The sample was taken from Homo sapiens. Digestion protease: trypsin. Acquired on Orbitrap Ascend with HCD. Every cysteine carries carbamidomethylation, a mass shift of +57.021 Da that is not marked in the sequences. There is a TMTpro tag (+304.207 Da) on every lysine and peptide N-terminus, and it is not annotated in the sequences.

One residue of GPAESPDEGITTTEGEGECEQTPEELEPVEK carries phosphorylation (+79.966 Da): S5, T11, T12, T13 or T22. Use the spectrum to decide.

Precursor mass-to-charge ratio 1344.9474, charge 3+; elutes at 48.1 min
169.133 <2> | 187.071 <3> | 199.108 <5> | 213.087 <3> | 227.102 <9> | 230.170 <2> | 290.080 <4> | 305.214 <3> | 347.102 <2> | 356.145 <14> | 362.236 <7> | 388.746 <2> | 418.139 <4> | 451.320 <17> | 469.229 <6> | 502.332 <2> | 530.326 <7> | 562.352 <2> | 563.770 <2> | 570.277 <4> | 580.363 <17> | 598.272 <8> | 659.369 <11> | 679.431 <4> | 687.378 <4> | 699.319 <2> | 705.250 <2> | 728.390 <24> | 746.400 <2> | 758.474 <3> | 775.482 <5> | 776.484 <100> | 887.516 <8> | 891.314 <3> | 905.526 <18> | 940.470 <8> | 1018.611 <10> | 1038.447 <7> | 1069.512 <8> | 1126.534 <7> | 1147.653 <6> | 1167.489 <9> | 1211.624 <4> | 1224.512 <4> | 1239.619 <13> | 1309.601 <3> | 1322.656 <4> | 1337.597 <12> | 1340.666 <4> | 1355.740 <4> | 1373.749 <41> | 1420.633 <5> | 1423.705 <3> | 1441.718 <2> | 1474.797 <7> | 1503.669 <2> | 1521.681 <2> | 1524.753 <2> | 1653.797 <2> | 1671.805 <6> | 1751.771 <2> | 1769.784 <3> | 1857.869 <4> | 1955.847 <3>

Site = S5; peptide = GPAES[+79.9663]PDEGITTTEGEGECEQTPEELEPVEK. Checked against b7 at 1038.447, b8 at 1167.489 and b10 at 1337.597: S5 fits, no fit for T11. Judged by b7 at 1038.447, b8 at 1167.489 and b10 at 1337.597, the fit is to S5 and not to T12. Agreement with b7 at 1038.447, b8 at 1167.489 and b10 at 1337.597 is found for S5 but not for T13.

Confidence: firm, 99%
Peak labels: y4 (776.484); y9 (1373.749); b5-H3PO4 (728.390); y5 (905.526); y1 (451.320); y2 (580.363); int. PEE (356.145); b10-H3PO4 (1239.619); b10 (1337.597); b4 (659.369); y6 (1018.611); int. PE (227.102); b8 (1167.489); int. PEELE (598.272); b7-H3PO4 (940.470); y5-H2O (887.516); b8-H3PO4 (1069.512); b3 (530.326); b7 (1038.447); y10 (1474.797); b1 (362.236); b9-H3PO4 (1126.534); int. PEEL (469.229); y7 (1147.653); b14-H3PO4 (1671.805); int. TP (199.108); b11-H2O (1420.633); int. CEQ (418.139); b16-H3PO4 (1857.869); int. EC (290.080); y9(2+) (687.378); b11-H3PO4 (1340.666); b9 (1224.512); y3 (679.431); y9-H2O (1355.740); b16 (1955.847); b14 (1769.784); int. EG (187.071); int. PD (213.087); a10 (1309.601); y4-H2O (758.474); cleaved tag (305.214); int. GEC (347.102); b12-H2O (1521.681); b14-H2O (1751.771); a3 (502.332); y2-H2O (562.352); b12-H3PO4 (1441.718); y4(2+) (388.746)